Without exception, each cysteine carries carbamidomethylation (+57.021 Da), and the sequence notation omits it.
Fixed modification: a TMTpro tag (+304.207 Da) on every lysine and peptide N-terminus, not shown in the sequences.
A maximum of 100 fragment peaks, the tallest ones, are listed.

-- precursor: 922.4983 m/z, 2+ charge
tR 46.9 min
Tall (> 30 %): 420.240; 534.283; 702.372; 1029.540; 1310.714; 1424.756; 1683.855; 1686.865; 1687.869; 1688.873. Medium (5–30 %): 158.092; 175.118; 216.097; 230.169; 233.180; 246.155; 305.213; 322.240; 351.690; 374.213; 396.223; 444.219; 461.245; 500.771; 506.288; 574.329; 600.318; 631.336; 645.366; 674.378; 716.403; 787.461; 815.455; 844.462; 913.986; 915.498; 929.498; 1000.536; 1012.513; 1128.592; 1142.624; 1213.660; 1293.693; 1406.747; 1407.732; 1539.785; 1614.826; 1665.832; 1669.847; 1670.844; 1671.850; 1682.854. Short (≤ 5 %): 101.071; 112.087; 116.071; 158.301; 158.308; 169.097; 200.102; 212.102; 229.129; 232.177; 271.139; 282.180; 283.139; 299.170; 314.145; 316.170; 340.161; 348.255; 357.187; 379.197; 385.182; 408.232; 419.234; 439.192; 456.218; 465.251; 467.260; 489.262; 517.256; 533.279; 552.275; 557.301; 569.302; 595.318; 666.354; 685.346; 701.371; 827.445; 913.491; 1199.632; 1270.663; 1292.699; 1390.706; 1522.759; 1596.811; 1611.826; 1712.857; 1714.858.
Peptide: DNPALNAQAALSQAR
Match probability: 99%
Mods: only the fixed ones
Mass error: -2.8 ppm
Intensity explained: 62%
Backbone bonds with an ion: 14 of 14
Source protein: Protein ZNRD2 (ZNRD2, O60232)
Residues: 83-97
Interpreted peaks: imm Q at 101.07 | imm R-NH3 at 112.09 | y(1)-NH3 at 158.09 | internal PA at 169.10 | y(1) at 175.12 | internal AQ at 200.10 | internal NP at 212.10 | internal SQ at 216.10 | y(2)-NH3 at 229.13 | y(2) at 246.16 | internal AQA at 271.14 | internal PAL at 282.18 | internal NPA at 283.14 | internal ALN at 299.17 | whole tag at 305.21 | internal NAQ at 314.15 | y(3)-NH3 at 357.19 | y(3) at 374.21 | internal NAQA at 385.18 | internal NPAL at 396.22 | b(1) at 420.24 | y(4)-NH3 at 444.22 | y(4) at 461.25 | internal PALNA at 467.26 | a(2) at 506.29 | b(2)-NH3 at 517.26 | b(2) at 534.28 | y(5)-NH3 at 557.30 | y(5) at 574.33 | internal PALNAQ at 595.32 | b(3) at 631.34 | y(6) at 645.37 | a(4) at 674.38 | b(4)-NH3 at 685.35 | b(4) at 702.37 | y(7) at 716.40 | a(5) at 787.46 | b(5) at 815.46 | y(8) at 844.46 | parent-H2O^2 at 913.49 | parent-NH3^2 at 913.99 | y(9) at 915.50 | b(6) at 929.50 | b(7) at 1000.54 | y(10)-NH3 at 1012.51 | y(10) at 1029.54 | b(8) at 1128.59 | y(11) at 1142.62 | b(9) at 1199.63 | y(12) at 1213.66 | b(10) at 1270.66 | y(13)-H2O at 1292.70 | y(13)-NH3 at 1293.69 | y(13) at 1310.71 | y(14)-H2O at 1406.75 | y(14)-NH3 at 1407.73 | y(14) at 1424.76

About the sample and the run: Taxon: Homo sapiens. Recorded for this sample: strain: PC3; fraction: 7. Proteins were cut into peptides with trypsin. The measurements used Q Exactive as the mass spectrometer and HCD for fragmentation.